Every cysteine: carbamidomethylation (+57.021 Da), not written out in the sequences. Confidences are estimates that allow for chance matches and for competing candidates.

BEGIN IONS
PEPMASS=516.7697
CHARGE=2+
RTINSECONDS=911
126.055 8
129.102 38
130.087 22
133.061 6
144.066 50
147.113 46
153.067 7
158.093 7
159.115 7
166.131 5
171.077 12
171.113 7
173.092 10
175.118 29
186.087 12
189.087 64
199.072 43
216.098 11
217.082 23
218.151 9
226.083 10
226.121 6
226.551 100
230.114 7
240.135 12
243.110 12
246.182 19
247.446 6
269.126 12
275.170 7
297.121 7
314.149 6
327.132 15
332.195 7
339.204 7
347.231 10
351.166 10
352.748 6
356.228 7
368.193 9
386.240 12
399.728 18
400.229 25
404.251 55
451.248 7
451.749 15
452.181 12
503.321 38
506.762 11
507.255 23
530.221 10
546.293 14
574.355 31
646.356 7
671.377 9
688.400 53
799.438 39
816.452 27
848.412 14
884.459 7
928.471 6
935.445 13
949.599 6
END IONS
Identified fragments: 147.113 y1; 246.182 y2; 347.231 y3; 404.251 y4; 503.321 y5; 574.355 y6; 688.400 y7; 816.452 y8; 217.082 b2; 530.221 b5; 129.102 y1-H2O; 130.087 y1-NH3; 386.240 y4-H2O; 671.377 y7-NH3; 799.438 y8-NH3; 399.728 y8-H2O++; 199.072 b2-H2O; 327.132 b3-H2O; 189.087 a2; 158.093 internal-NA-CO; 171.113 internal-AV; 186.087 internal-NA; 230.114 internal-TQ; 243.110 internal-QN; 314.149 internal-QNA
Best candidate: DTQNAVGTVK
Confidence: very strong
Elemental formula: C42H73N13O17
Calculated monoisotopic mass: 1031.5247 Da
Share of listed intensity explained: 55%
Bond coverage: 8 of 9
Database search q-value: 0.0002
Protein: Tubulin alpha chain (FOMPIDRAFT_1022222, S8FZN2)
Residues: 324-333
Observed mass: 1031.525 Da

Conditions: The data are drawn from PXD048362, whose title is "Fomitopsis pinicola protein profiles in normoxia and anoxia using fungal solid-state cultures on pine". Sample: Fomitopsis pinicola. Cleavage enzyme: trypsin. Source instrument: Orbitrap Exploris 480.